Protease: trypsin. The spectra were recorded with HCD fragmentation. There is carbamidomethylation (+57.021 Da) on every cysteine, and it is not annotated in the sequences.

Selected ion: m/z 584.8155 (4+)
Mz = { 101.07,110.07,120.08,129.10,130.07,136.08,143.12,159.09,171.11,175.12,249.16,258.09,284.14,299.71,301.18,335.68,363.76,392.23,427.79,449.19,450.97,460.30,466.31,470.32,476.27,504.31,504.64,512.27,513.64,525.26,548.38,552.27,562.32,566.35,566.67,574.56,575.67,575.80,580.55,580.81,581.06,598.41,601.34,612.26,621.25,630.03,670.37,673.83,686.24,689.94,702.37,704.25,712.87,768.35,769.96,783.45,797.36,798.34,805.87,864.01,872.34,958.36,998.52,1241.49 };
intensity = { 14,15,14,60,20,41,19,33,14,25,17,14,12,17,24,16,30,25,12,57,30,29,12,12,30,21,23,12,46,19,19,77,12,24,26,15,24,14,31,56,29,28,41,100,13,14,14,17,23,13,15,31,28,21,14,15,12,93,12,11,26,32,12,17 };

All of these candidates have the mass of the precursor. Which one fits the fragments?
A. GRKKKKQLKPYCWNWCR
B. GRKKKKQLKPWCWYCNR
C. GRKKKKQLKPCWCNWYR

B
Matched ions (b and y): 10 for A, 20 for B and 13 for C.

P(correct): 99%
Peaks accounted for: 101.07 [imm. Q] | 136.08 [imm. Y] | 159.09 [imm. W] | 175.12 [y1] | 284.14 [internal PW] | 299.71 [b5++] | 363.76 [b6++] | 427.79 [b7++] | 449.19 [y3] | 460.30 [b11+++] | 470.32 [b4] | 513.64 [b12+++] | 548.38 [b9++] | 575.67 [b13+++] | 598.41 [b5] | 612.26 [y4] | 621.25 [y8++] | 630.03 [b14+++] | 689.94 [b11++] | 769.96 [b12++] | 797.36 [y11-NH3++] | 798.34 [y5] | 805.87 [y11++] | 958.36 [y6] | 1241.49 [y8]